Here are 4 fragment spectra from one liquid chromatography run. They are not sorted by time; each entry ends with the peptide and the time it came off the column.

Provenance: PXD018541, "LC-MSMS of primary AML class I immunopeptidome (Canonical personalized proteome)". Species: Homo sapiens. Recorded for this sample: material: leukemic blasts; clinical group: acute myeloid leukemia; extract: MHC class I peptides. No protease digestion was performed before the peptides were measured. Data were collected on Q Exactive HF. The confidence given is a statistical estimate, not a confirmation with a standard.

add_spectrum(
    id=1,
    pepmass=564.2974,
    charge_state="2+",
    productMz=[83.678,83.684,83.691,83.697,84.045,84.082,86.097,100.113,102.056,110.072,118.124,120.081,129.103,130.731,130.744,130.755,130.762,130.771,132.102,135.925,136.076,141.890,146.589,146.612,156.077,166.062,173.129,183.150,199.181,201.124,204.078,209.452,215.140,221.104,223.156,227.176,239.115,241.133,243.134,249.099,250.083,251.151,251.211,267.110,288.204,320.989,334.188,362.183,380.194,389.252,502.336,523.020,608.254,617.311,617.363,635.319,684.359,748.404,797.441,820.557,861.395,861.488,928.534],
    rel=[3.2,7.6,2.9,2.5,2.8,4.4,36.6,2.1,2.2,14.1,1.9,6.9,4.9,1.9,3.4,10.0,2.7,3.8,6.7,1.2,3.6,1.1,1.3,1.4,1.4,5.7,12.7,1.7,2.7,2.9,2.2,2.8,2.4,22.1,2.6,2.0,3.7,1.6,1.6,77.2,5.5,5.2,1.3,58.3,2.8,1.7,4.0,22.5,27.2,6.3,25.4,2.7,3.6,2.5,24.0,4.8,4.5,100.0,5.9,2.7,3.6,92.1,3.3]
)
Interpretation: EHIMDLTRL - almost certain
Fragment annotation:
84.045 → immonium E-H2O
86.097 → immonium L/I
102.056 → a1
110.072 → immonium H
132.102 → y1
215.140 → internal LT
223.156 → internal HI-CO
239.115 → a2
249.099 → b2-H2O
251.151 → internal HI
267.110 → b2
288.204 → y2
362.183 → b3-H2O
380.194 → b3
389.252 → y3
502.336 → y4
608.254 → b5-H2O
617.363 → y5
748.404 → y6
861.488 → y7
Elution time: 74.2 minutes

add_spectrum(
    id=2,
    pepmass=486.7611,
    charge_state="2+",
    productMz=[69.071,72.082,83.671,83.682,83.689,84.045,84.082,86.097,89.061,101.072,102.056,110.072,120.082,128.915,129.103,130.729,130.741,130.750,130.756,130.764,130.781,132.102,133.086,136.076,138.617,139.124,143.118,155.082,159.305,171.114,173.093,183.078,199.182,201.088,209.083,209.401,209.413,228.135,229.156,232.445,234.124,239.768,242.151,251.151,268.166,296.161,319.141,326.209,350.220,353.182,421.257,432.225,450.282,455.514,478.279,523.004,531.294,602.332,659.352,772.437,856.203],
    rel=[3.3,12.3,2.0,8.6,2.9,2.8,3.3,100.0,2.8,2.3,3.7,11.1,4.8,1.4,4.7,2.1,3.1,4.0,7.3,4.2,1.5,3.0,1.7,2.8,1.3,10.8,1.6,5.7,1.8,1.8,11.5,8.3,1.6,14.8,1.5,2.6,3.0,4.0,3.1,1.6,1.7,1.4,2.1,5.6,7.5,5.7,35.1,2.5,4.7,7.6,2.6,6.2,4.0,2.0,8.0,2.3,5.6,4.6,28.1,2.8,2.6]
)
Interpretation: EAIGAVIHY - almost certain
Fragment annotation:
72.082 → immonium V
84.045 → immonium E-H2O
86.097 → immonium L/I
102.056 → a1
110.072 → immonium H
136.076 → immonium Y
143.118 → internal IG-CO
171.114 → internal IG
173.093 → a2
183.078 → b2-H2O
201.088 → b2
228.135 → internal GAV
242.151 → internal AIG
251.151 → internal IH
296.161 → b3-H2O
319.141 → y2
350.220 → internal VIH
353.182 → b4-H2O
421.257 → internal AVIH
432.225 → y3
531.294 → y4
602.332 → y5
659.352 → y6
772.437 → y7
Elution time: 65.0 minutes

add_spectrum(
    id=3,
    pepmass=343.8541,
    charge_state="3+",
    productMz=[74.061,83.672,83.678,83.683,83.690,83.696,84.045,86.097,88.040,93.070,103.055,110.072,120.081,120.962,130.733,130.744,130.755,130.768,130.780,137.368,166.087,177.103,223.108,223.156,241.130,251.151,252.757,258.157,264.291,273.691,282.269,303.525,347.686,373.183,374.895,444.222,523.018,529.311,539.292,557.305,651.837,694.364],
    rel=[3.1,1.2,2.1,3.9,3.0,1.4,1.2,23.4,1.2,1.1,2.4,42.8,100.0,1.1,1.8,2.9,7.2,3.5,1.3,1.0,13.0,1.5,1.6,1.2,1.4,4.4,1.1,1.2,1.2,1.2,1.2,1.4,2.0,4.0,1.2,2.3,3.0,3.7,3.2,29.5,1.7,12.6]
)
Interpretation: TRDALHLGF - almost certain
Fragment annotation:
74.061 → a1
86.097 → immonium L/I
88.040 → immonium D
110.072 → immonium H
120.081 → immonium F
166.087 → y1
223.108 → y2
223.156 → internal LH-CO
241.130 → b2-NH3
251.151 → internal LH
258.157 → b2
347.686 → b6(2+)
373.183 → b3
444.222 → b4
529.311 → a5
539.292 → b5-H2O
557.305 → b5
694.364 → b6
Elution time: 72.4 minutes

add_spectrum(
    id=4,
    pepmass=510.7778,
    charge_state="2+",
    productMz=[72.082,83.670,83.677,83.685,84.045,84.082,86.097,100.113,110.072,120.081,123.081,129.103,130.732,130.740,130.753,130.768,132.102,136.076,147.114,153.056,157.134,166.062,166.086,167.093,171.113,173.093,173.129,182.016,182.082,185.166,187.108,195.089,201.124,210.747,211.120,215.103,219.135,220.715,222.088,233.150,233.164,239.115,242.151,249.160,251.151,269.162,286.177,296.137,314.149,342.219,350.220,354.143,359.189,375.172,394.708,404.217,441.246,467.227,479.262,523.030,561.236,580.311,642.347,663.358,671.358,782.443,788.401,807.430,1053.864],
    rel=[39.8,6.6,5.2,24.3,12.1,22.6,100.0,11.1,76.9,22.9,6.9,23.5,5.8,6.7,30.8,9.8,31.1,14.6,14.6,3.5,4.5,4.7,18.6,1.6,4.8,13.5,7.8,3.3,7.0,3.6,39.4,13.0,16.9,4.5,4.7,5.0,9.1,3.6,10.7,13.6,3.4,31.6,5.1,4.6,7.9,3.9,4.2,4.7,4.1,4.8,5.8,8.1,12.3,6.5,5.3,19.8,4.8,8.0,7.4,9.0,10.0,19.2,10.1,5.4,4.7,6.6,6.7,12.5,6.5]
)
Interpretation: THDLLHATL - almost certain
Fragment annotation:
86.097 → immonium L/I
110.072 → immonium H
132.102 → y1
211.120 → a2
233.150 → y2
239.115 → b2
286.177 → y3-H2O
354.143 → b3
359.189 → b6(2+)
394.708 → b7(2+)
441.246 → y4
467.227 → b4
479.262 → internal HDLL
580.311 → b5
782.443 → y7
788.401 → b7
Elution time: 62.3 minutes